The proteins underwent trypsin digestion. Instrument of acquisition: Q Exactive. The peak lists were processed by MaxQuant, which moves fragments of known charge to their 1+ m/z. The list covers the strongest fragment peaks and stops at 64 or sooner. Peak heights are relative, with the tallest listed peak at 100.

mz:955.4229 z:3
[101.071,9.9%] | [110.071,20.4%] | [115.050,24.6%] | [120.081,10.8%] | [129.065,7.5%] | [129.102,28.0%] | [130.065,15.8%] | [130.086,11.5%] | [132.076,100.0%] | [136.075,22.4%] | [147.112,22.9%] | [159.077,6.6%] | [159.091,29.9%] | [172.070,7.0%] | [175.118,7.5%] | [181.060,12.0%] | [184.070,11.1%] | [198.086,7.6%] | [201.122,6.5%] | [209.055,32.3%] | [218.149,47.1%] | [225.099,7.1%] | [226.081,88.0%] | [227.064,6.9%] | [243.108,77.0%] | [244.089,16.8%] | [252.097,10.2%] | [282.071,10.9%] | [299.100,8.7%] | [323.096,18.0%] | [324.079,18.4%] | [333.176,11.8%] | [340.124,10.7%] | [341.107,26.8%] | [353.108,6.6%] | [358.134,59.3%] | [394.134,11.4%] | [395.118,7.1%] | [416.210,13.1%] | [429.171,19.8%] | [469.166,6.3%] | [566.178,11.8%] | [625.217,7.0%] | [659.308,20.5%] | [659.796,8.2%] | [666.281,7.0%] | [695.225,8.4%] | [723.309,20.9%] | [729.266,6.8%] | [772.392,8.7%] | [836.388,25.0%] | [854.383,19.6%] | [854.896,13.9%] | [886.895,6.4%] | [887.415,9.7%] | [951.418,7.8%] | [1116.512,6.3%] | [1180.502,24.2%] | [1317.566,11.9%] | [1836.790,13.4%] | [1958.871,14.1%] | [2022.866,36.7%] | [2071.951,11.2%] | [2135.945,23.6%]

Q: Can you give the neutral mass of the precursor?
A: That works out to 2863.247 Da: (m/z − 1.00728) × 3.

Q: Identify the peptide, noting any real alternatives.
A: NQDAGNELWEGGYLHTQDIGWM(+15.99)DAK
Confidence: firm, 98%

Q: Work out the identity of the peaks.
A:
- 101.071: Q immonium
- 110.071: H immonium
- 115.050: internal-GG
- 129.065: internal-AG
- 129.102: y(1)-H2O
- 130.086: y(1)-NH3
- 136.075: Y immonium
- 147.112: y(1)
- 159.091: W immonium
- 172.070: internal-GN
- 201.122: y(2)-NH3
- 218.149: y(2)
- 225.099: b(2)-H2O
- 226.081: b(2)-NH3
- 243.108: b(2)
- 244.089: internal-QD
- 333.176: y(3)
- 340.124: b(3)-H2O
- 341.107: b(3)-NH3
- 358.134: b(3)
- 416.210: y(4)-CH4SO
- 429.171: b(4)
- 469.166: b(5)-NH3
- 659.308: y(11)++
- 666.281: y(5)
- 723.309: y(6)
- 729.266: b(7)
- 772.392: y(7)-CH4SO
- 836.388: y(7)
- 854.383: y(15)++
- 887.415: y(8)-CH4SO
- 951.418: y(8)
- 1180.502: y(10)
- 1317.566: y(11)
- 1836.790: y(16)
- 2022.866: y(17)
- 2135.945: y(18)

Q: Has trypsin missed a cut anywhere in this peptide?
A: No missed cleavages.

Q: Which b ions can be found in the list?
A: b2, b3, b4 and b7.